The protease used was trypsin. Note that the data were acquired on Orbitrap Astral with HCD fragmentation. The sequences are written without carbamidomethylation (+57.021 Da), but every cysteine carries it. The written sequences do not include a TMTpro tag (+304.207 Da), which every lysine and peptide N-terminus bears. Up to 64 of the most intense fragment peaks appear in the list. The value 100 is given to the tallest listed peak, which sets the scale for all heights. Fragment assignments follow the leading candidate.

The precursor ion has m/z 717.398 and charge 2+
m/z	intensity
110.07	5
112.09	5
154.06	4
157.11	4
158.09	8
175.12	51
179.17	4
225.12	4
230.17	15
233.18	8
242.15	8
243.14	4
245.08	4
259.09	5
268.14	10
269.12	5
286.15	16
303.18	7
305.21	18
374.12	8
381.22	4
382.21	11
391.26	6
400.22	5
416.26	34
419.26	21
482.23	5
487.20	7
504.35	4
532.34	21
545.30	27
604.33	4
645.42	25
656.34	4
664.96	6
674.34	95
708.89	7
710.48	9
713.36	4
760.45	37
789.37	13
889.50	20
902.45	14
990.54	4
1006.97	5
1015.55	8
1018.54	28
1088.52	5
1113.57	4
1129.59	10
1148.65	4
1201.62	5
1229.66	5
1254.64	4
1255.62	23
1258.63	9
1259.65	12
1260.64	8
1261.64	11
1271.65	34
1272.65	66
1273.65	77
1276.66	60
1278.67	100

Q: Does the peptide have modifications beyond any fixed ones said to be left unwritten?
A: No, there is none to report.

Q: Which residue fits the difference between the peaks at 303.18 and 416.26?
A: The gap is 113.08, which matches leucine or isoleucine (L/I), residue mass 113.08.

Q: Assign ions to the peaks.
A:
y1: 175.12
y2: 303.18
y3: 416.26
y4: 545.30
y5: 674.34
y6: 789.37
y7: 902.45
y8: 1015.55
b1: 419.26
b2: 532.34
b3: 645.42
b4: 760.45
b5: 889.50
b6: 1018.54
y1-H2O: 157.11
y1-NH3: 158.09
y2-NH3: 286.15
y5-H2O: 656.34
a1: 391.26
a2: 504.35
a6: 990.54
int. LQ: 242.15
int. DE: 245.08
int. EE: 259.09
int. DEE: 374.12
int. LDEE: 487.20
immonium R-NH3: 112.09
intact tag: 305.21

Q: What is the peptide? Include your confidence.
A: {"NLLDEELQR": 0.99}

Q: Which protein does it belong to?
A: Plectin (PLEC, Q15149), residues 2340 to 2348.

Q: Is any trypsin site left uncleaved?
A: Count: 0.

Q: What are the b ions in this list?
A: b1, b2, b3, b4, b5 and b6.